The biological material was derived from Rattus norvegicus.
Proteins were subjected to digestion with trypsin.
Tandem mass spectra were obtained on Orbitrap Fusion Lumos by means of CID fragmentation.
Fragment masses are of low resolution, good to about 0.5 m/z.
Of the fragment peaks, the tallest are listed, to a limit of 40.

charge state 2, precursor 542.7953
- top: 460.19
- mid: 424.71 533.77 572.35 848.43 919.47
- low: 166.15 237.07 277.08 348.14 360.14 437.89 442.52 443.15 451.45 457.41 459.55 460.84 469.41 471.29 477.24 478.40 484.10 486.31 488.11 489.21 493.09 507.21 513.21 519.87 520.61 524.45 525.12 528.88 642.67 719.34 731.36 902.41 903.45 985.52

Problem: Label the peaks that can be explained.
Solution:
- y(1), 166.15
- y(2), 237.07
- y(4), 513.21
- b(4), 572.35
- b(5), 719.34
- b(6), 848.43
- b(7), 919.47
- precursor-H2O 2+, 533.77

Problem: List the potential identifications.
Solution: [TMT6plex]-SVGVFEAF - 99%

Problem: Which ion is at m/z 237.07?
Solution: m/z 237.07 is y(2): the last 2 residues (AF), charge 1+.

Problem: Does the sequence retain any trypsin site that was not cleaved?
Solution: No.